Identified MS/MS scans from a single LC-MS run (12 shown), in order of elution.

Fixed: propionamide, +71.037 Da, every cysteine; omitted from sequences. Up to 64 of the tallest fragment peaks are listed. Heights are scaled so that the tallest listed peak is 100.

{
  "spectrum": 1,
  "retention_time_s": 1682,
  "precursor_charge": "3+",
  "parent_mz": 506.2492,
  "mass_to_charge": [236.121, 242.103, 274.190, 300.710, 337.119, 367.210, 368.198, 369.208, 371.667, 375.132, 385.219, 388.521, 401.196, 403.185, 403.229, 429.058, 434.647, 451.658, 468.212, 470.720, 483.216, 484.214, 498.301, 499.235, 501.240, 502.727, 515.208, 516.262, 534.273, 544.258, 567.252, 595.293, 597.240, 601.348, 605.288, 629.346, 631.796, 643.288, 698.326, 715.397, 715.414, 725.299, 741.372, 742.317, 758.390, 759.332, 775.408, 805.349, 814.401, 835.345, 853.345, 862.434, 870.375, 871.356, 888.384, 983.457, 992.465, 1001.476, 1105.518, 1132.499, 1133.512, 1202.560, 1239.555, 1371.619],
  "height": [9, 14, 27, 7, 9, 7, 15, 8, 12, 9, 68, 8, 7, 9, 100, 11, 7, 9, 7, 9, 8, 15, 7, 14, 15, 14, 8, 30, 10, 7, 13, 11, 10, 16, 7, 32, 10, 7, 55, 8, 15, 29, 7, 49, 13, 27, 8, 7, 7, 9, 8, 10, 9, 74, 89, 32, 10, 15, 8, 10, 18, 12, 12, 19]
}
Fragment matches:
516.26,y4
629.35,y5
544.26,y10++
888.38,b9
1001.48,b10
501.24,b10++
643.29,b12++
499.24,y4-NH3
742.32,b8-H2O
870.38,b9-H2O
871.36,b9-NH3
983.46,b10-H2O
Assignment: ERGSDASGQLFHGR, 85%
Calculated mass: 1515.7179 Da
Cleavages seen: 4 of 13
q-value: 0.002
Species: Homo sapiens
Order taken from the database: E1-S4, D5-Q9, F11-H12, G13-R14

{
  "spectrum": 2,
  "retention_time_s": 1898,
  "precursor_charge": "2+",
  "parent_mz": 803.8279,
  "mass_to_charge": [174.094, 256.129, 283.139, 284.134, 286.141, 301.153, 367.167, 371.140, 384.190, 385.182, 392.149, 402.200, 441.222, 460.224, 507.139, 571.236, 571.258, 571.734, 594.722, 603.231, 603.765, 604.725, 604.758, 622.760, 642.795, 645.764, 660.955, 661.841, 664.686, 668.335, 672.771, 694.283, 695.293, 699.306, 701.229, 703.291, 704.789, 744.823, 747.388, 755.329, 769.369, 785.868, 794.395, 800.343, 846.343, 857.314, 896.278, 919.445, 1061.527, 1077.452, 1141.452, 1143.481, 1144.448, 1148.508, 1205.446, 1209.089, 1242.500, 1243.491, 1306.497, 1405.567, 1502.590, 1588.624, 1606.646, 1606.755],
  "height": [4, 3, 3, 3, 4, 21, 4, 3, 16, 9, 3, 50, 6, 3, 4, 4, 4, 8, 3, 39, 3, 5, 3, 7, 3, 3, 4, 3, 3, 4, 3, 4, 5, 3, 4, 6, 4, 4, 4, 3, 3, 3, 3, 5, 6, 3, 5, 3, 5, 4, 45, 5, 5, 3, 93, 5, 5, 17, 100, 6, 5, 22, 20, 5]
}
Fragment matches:
441.22,y3
699.31,y5
846.34,y6
1205.45,y9
603.23,y9++
1306.50,y10
1405.57,y11
703.29,y11++
301.15,b3
402.20,b4
1141.45,y9-CH4SO
571.24,y9-CH4SO++
594.72,y9-NH3++
1242.50,y10-CH4SO
694.28,y11-H2O++
283.14,b3-H2O
384.19,b4-H2O
1606.65,precursor
Assignment: NSVTPDM(+15.99)M(+15.99)EEMYK, 99%
Calculated mass: 1605.6361 Da
Cleavages seen: 6 of 12
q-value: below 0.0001
Species: Homo sapiens
Order taken from the database: N1-S2, P5-M7, M11-K13

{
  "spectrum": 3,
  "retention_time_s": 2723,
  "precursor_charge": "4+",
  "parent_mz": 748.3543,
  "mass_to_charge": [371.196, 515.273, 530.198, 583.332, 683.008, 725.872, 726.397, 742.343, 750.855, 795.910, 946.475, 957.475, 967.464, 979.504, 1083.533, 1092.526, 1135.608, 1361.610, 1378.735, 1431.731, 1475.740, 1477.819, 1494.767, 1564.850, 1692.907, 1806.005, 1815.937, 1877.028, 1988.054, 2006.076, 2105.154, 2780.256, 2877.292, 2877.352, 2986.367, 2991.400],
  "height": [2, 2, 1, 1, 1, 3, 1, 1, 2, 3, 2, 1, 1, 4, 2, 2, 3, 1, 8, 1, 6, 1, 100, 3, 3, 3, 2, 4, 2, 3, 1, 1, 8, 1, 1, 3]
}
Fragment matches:
726.40,y6
946.48,y8
1083.53,y9
795.91,y14++
1815.94,y16
683.01,y18+++
2780.26,y24
2877.29,y25
1475.74,y13-H2O
Assignment: LPECEADDGCPKPPEIAHGYVEHSVR, 90%
Calculated mass: 2989.3698 Da
Cleavages seen: 8 of 25
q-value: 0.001
Species: Homo sapiens
Order taken from the database: E3-D8, G9-C10, P11-K12, P13-A17, G19-Y20, V21-R26

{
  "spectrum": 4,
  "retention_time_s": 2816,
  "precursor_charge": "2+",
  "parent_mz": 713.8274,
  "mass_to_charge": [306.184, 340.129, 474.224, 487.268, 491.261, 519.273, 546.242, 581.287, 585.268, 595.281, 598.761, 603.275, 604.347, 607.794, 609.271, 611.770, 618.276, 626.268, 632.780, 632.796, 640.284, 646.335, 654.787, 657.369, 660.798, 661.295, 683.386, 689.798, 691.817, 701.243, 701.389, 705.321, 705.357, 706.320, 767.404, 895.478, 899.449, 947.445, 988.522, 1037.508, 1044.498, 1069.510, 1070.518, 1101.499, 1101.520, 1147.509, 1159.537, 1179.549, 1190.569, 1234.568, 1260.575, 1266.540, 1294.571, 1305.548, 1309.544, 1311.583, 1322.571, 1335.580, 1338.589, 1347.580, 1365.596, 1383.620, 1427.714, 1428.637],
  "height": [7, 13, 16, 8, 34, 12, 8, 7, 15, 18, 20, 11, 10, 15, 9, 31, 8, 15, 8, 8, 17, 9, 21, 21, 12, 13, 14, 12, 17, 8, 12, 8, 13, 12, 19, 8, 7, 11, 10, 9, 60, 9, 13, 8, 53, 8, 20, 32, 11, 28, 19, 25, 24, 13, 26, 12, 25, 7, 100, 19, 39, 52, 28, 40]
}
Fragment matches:
491.26,y4
604.35,y5
767.40,y6
895.48,y7
1069.51,y8
1179.55,y9-H2O
1294.57,y10-NH3
340.13,b3-H2O
705.32,precursor-NH3++
Assignment: DNQCQYIWGTK, 90%
Calculated mass: 1425.6347 Da
Cleavages seen: 5 of 10
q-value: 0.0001
Species: Homo sapiens
Order taken from the database: D1-Q3, W8-K11

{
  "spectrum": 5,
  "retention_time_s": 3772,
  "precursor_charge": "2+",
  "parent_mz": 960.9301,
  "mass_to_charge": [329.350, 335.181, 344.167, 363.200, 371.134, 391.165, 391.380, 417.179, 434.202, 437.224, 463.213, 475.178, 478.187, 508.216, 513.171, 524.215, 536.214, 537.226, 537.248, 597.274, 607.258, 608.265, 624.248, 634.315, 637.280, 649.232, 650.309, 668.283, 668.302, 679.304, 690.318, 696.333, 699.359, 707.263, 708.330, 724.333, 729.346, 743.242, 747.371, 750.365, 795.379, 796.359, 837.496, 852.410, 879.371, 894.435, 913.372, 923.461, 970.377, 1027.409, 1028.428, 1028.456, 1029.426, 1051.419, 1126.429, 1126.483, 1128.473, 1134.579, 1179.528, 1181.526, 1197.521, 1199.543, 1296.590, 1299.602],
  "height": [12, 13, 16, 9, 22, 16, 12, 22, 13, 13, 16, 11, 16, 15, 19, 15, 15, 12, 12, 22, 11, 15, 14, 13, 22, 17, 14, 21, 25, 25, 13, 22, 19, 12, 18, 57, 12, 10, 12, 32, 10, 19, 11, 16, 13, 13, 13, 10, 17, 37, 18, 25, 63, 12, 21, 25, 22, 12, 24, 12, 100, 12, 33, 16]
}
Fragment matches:
537.23,y4
668.28,y5
913.37,y8
1027.41,y10
1126.48,y11
1197.52,y12
1296.59,y13
391.17,b4
724.33,b7
795.38,b8
894.44,b9
1179.53,y12-H2O
607.26,b6-H2O
696.33,a7
Assignment: GAFDAYVAVGGGSTMDTCK, 90%
Calculated mass: 1919.8393 Da
Cleavages seen: 8 of 18
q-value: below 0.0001
Species: Homo sapiens
Order taken from the database: G1-D4, A5-Y6, G12-T14, D16-K19

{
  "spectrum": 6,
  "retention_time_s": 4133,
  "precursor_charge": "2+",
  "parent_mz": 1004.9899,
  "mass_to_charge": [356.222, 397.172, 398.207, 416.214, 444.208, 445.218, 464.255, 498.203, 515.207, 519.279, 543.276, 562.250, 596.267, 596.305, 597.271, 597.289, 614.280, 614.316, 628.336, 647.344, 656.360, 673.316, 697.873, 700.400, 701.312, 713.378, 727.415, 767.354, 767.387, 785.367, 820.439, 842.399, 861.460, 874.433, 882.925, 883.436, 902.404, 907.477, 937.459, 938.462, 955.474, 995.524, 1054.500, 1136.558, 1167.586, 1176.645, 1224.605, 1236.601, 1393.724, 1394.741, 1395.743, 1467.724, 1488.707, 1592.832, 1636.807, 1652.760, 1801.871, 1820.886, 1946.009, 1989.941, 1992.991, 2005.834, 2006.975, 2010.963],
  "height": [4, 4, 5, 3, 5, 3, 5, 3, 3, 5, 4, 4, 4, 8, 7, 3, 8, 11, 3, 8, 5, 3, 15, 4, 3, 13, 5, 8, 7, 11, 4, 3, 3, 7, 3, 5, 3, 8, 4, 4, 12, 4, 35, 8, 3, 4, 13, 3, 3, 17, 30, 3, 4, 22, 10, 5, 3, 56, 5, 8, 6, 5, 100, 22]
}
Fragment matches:
713.38,y6
1054.50,y9
1167.59,y10
1224.61,y11
1636.81,y15
1820.89,y17
785.37,b8
955.47,b10
767.35,b8-H2O
937.46,b10-H2O
397.17,int PSPD
597.29,int PSPDSL
938.46,b10-H2O isotope
Assignment: TSPSPDSLGLPEDPCLGPR, 90%
Calculated mass: 2007.9572 Da
Cleavages seen: 6 of 18
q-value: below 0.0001
Species: Homo sapiens
Order taken from the database: T1-S2, P3-S4, P5-L8, P11-D13, P14-R19
Looks chimeric with: SLSQPTPPPMPILSQSEAK, charge 2, m/z 1004.52; its peaks: b4 416.21, b6 614.32, y13 1394.74, y15 1592.83

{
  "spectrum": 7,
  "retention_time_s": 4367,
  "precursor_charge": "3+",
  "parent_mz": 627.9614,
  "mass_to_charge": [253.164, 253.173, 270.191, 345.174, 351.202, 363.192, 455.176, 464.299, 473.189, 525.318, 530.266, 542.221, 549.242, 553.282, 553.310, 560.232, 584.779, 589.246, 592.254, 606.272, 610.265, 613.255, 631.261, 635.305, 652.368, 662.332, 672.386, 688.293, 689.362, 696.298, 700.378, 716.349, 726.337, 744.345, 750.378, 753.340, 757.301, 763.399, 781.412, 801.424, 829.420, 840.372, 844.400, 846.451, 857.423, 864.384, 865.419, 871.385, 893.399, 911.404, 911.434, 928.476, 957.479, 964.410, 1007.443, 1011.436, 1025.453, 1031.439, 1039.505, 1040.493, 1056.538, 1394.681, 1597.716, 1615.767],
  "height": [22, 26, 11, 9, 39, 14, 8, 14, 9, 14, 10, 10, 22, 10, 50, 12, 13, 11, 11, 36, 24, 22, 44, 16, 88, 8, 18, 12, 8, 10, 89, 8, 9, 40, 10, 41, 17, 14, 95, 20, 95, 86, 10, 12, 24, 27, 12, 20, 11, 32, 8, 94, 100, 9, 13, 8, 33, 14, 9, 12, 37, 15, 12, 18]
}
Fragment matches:
606.27,y5
753.34,y6
840.37,y7
911.40,y8
1025.45,y9
631.26,b6
744.35,b7
857.42,b8
345.17,y3-H2O
589.25,y5-NH3
893.40,y8-H2O
1007.44,y9-H2O
726.34,b7-H2O
716.35,a7
473.19,int EDLD
Assignment: SAEDLDLLNASFQDESK, 99%
Calculated mass: 1880.8640 Da
Cleavages seen: 7 of 16
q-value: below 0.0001
Species: Homo sapiens
Order taken from the database: S1-D6, Q13-K17

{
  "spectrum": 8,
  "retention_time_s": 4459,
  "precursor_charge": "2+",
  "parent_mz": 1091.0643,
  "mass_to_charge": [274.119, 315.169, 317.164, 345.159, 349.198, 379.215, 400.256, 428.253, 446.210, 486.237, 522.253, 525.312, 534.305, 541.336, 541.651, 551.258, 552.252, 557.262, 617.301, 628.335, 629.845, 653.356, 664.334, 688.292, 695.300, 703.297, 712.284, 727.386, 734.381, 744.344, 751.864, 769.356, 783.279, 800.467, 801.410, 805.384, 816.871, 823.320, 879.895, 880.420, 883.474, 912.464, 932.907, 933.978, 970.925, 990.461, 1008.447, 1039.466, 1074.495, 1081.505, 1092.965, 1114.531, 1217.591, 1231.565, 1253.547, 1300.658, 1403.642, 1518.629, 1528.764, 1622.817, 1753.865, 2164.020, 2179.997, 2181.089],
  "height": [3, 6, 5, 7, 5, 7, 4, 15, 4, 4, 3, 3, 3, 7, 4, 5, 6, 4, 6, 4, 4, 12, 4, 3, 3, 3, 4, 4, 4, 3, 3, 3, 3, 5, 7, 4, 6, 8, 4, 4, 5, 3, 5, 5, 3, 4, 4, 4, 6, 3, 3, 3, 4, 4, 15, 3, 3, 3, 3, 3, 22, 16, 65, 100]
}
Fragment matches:
800.47,y8
1528.76,y16
1753.87,y19
933.98,y20++
315.17,b4
428.25,b5
525.31,b6
653.36,b8
1622.82,b19
912.46,y9-NH3
1114.53,y11-NH3
400.26,a5
Assignment: SGVALPGAAGTPADSEAGLLEAAR, 90%
Calculated mass: 2180.1073 Da
Cleavages seen: 6 of 23
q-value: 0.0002
Species: Homo sapiens
Order taken from the database: S1-A4, G7-A8, A9-E16, A17-L19, L20-R24

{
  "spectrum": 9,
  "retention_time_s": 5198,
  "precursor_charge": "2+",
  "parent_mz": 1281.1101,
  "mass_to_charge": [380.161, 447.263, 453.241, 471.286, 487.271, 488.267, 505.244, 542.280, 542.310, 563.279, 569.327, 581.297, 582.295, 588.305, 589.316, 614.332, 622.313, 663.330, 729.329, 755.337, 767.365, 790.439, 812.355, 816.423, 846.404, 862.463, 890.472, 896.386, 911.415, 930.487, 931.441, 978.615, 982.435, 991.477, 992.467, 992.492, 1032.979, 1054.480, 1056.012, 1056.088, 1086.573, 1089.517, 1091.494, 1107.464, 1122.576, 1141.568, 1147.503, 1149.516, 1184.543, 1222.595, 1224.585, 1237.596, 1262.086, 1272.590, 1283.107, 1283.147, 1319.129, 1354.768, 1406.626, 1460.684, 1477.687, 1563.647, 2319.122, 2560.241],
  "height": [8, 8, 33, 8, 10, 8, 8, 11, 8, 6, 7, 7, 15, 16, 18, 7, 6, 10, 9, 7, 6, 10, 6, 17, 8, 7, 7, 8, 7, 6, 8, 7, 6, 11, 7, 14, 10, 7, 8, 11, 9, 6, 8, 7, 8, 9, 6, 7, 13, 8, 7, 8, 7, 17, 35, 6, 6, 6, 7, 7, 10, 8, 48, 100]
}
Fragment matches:
487.27,y4
588.31,y5
816.42,y7
1086.57,y10
2319.12,y23
1224.59,y24++
453.24,b4
581.30,b5
1089.52,b11
663.33,y13-H2O++
563.28,b5-H2O
1272.59,precursor-NH3++
Assignment: (+42.01)-AEPLQPDPGAAEDAAAQAVETPGWK, 90%
Calculated mass: 2560.2082 Da
Cleavages seen: 9 of 24
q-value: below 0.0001
Species: Homo sapiens
Order taken from the database: P3-L4, P6-A11, E12-A15, A16-A18, V19-E20, P22-K25

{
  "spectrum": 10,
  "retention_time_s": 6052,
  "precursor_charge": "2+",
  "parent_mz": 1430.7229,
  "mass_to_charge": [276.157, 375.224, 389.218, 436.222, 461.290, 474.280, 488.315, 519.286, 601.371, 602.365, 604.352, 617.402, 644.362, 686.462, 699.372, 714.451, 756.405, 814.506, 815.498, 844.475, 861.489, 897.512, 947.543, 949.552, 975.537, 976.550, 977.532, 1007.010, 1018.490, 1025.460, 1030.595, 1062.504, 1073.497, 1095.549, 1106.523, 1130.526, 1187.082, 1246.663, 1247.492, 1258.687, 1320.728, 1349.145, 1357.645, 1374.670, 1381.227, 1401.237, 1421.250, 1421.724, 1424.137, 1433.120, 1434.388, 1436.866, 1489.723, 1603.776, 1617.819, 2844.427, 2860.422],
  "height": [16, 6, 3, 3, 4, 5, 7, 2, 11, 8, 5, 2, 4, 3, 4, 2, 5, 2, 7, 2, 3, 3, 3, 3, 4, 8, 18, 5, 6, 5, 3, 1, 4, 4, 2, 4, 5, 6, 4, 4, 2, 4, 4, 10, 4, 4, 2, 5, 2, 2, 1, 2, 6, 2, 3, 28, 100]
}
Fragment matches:
276.16,y2
375.22,y3
488.32,y4
814.51,y7
1246.66,y10
1603.78,y14
1130.53,y20++
1187.08,y21++
601.37,b5
714.45,b6
861.49,b7
975.54,b8
844.48,b7-NH3
686.46,a6
947.54,a8
1421.72,precursor-H2O++
2860.42,precursor
Assignment: LVQFLLM(+15.99)NPANDGGQWDMLVNIVEK, 90%
Calculated mass: 2859.4299 Da
Cleavages seen: 11 of 24
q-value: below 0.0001
Species: Homo sapiens
Order taken from the database: L1-F4, P9-N11, D12-Q15, W16-M18, L19-N21, E24-K25

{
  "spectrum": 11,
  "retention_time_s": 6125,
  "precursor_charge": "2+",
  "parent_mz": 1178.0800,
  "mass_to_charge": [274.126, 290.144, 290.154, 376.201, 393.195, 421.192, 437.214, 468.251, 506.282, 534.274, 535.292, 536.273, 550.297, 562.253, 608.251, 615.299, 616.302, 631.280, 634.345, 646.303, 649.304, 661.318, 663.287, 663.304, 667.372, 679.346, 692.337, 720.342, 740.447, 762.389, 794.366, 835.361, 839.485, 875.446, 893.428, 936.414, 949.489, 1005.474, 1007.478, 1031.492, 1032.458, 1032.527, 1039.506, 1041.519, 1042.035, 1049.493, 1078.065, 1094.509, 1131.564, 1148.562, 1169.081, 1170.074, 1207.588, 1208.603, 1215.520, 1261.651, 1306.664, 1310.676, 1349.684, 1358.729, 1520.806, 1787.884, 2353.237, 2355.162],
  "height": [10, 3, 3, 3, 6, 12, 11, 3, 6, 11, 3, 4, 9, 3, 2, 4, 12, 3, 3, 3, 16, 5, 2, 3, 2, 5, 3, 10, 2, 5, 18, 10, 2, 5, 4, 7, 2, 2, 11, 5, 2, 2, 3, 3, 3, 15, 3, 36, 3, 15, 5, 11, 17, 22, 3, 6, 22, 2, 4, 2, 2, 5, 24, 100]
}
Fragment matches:
290.14,y2
437.21,y3
550.30,y4
679.35,y5
794.37,y6
893.43,y7
1007.48,y8
1094.51,y9
1207.59,y10
1306.66,y11
1520.81,y13
1041.52,y18++
274.13,b2
421.19,b3
534.27,b4
649.30,b5
720.34,b6
835.36,b7
936.41,b8
1049.49,b9
1148.56,b10
1261.65,b11
661.32,y5-H2O
1032.53,y18-H2O++
631.28,b5-H2O
1031.49,b9-H2O
393.20,a3
506.28,a4
1169.08,precursor-H2O++
2355.16,precursor
Assignment: CVFLDADTLVLSNVDELFDR, 99%
Calculated mass: 2354.1464 Da
Cleavages seen: 17 of 19
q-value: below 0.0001
Species: Homo sapiens
Order taken from the database: C1-V2, D19-R20

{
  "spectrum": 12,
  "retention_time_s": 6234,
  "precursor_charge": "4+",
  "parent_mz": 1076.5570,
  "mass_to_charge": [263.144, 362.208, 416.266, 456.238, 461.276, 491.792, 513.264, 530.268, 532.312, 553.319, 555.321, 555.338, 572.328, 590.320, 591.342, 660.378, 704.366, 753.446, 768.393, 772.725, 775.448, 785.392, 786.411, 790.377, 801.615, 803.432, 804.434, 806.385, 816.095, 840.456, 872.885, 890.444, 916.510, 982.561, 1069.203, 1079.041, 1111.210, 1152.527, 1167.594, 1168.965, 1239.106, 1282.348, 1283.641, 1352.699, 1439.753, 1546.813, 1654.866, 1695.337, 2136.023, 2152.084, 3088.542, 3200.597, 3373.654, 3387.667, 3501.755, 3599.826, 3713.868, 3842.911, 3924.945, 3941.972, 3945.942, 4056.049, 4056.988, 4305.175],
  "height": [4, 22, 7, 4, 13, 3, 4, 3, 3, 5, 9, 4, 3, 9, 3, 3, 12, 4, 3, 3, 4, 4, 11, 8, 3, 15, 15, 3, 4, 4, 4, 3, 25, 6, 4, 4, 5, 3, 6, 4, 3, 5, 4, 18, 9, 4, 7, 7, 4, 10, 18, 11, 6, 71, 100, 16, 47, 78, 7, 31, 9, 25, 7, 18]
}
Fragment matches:
416.27,y3
553.32,y4
753.45,y6
591.34,y10++
1439.75,y14
3088.54,y28
3387.67,y31
1167.59,y32+++
3599.83,y33
3713.87,y34
3842.91,y35
3941.97,y36
362.21,b3
461.28,b4
590.32,b5
704.37,b6
803.43,b7
916.51,b8
3924.95,y36-NH3
786.41,b7-NH3
2152.08,precursor++
804.43,b7 isotope
Assignment: TFLVENVIGEIWSELEEGDKYVVVDSGGGTVDLTVHQIR, 90%
Calculated mass: 4302.1696 Da
Cleavages seen: 12 of 38
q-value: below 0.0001
Species: Homo sapiens
Order taken from the database: T1-L3, G9-I11, W12-D25, S26-G29, T30-L33, T34-V35, Q37-R39

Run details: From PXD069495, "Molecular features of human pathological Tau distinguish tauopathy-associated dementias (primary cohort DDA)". organism=Homo sapiens. Conditions of this sample: material: cerebral cortex; clinical group: Alzheimer disease; extract: sarkosyl-insoluble fraction. Protease for the digest: trypsin. Recorded on timsTOF Pro.